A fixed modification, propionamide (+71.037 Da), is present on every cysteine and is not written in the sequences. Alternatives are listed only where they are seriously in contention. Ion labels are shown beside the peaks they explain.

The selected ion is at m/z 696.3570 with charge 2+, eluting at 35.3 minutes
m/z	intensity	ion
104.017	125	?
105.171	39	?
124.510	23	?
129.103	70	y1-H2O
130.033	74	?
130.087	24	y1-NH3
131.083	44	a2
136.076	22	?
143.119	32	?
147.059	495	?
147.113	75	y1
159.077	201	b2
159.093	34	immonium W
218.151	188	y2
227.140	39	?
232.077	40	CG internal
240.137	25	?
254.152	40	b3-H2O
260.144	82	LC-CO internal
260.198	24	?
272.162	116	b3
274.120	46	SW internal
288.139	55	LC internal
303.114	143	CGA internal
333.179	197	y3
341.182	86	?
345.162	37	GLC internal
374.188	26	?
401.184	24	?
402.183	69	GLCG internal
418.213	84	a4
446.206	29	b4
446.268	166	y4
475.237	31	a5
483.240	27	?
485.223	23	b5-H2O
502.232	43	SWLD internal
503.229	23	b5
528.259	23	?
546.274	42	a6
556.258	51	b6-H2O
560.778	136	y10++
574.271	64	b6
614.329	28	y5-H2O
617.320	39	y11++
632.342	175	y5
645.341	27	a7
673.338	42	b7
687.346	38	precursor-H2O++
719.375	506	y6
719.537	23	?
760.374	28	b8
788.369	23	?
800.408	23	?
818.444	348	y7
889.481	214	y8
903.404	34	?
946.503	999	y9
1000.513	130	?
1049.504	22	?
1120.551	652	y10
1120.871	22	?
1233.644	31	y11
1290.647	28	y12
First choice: TGLCGAVSWLDAK
Probability: 0.99
PTMs: only the fixed ones | Monoisotopic mass: 1390.6915 Da | Precursor mass error: +5.7 ppm | Explained intensity: 80% | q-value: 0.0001 | Residues whose order the peaks leave open: none

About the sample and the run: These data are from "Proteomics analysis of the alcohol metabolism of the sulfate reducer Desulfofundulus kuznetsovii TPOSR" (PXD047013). The sample is from Desulfofundulus sp. TPOSR. Conditions of this sample: strain: TPOSR (DSM 110707); genome: GCF_011393055.1; material: cells; treatment: lactate (20 mM) as electron donor; time: mid-exponential phase. Proteins were subjected to digestion with trypsin. Instrument: Orbitrap Exploris 480 (fragmentation by HCD).